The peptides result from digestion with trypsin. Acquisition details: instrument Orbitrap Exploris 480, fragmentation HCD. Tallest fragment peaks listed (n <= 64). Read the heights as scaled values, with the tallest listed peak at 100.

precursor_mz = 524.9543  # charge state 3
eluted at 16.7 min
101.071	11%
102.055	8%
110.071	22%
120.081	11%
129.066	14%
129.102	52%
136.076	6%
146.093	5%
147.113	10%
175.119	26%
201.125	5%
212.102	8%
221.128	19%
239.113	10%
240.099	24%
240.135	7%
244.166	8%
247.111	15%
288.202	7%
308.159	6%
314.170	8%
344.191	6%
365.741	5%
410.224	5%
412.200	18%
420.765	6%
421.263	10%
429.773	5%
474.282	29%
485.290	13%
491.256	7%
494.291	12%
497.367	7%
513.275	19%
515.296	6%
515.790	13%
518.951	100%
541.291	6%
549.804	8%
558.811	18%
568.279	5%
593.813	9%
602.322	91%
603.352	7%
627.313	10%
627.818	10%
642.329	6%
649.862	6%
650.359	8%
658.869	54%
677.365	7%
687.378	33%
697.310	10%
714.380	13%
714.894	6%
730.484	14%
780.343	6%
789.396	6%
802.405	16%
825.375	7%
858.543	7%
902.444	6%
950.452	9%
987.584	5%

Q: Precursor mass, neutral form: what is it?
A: A neutral mass of 1571.841 Da follows from (m/z − 1.00728) × 3.

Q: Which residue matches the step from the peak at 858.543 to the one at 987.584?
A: A residue mass of 129.043, that of glutamate (E), matches the observed gap of 129.041.

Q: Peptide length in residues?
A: A total of 12 residues.

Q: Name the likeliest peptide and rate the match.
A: QQLSEEQKKWLR
Certainty: almost certain

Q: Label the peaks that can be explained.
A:
101.071: a1
102.055: imm(E)
175.119: y1
201.125: internal LS
239.113: b2-18
240.099: b2-17
288.202: y2
365.741: y5^2
421.263: y6-17^2
429.773: y6^2
474.282: y3
485.290: y7-18^2
494.291: y7^2
518.951: parent-18^3
541.291: b9-18^2
549.804: y8-18^2
558.811: y8^2
568.279: b5-18
593.813: y9-17^2
602.322: y9^2
649.862: y10-18^2
650.359: y10-17^2
658.869: y10^2
697.310: b6-18
714.380: y11-17^2
730.484: y5
825.375: b7-18
858.543: y6
987.584: y7